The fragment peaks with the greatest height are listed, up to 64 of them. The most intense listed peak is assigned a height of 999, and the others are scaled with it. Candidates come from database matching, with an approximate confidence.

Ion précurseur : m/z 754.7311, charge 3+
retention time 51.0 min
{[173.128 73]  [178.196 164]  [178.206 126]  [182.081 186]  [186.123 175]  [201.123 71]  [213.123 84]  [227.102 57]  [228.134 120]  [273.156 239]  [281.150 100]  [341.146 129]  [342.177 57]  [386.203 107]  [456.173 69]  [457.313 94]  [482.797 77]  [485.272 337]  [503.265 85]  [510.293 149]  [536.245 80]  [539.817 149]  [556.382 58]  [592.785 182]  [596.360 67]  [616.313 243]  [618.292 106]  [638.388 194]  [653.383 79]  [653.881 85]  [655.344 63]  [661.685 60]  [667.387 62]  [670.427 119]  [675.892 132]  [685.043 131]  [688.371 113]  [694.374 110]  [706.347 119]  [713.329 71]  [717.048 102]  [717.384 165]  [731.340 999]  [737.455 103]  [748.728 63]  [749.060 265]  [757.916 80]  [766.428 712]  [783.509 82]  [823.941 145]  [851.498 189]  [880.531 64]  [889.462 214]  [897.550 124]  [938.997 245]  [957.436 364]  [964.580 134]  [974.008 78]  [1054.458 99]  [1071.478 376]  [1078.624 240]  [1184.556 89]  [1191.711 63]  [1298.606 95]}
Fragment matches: 731.34 (b7) | 766.43 (y13^2+) | 1071.48 (b10) | 957.44 (b9) | 485.27 (b5) | 749.06 (parent-NH3^3+) | 939.00 (y16^2+) | 616.31 (b6) | 1078.62 (y9) | 273.16 (internal SGK) | 889.46 (y15^2+) | 638.39 (y5) | 851.50 (y7) | 182.08 (y1) | 592.79 (b11^2+) | 186.12 (internal GK) | 717.38 (y19^3+ isotope) | 539.82 (y9^2+) | 510.29 (y4) | 823.94 (y14^2+) | 964.58 (y8) | 341.15 (internal PEN) | 228.13 (internal NL) | 706.35 (b13^2+) | 386.20 (b4) | 737.46 (y6) | 717.05 (y19^3+) | 281.15 (y2) | 1054.46 (b10-NH3) | 1298.61 (b12) | 457.31 (internal VKKT) | 1184.56 (b11) | 653.88 (y11^2+ isotope) | 536.25 (b10^2+) | 757.92 (y13-NH3^2+) | 653.38 (y11^2+) | 482.80 (y8^2+) | 173.13 (internal TV-CO) | 713.33 (b7-H2O) | 201.12 (internal TV) | 456.17 (internal DPEN) | 596.36 (y10^2+) | 1191.71 (y10) | 748.73 (parent-H2O^3+) | 342.18 (internal NLN) | 227.10 (internal PE)
Top hit: (ac)-ASGKVMDPENLNLNVKKTVY
Match confidence: confident, 99%
Elemental formula: C99H164N26O32S; Calculated monoisotopic mass: 2261.1726 Da; Explained intensity: 82%; Backbone bonds with an ion: 15 of 19; Protein match: Aminotransferase class I/classII large domain-containing protein (LOC112282312, A9SC63); Protein's organism: Physcomitrium patens

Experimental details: Sample: Physcomitrium patens. Sample details: material: gametophore; extract: endogenous peptides. The peptides were measured without protease digestion. Instrument = Q Exactive HF; fragmentation = HCD.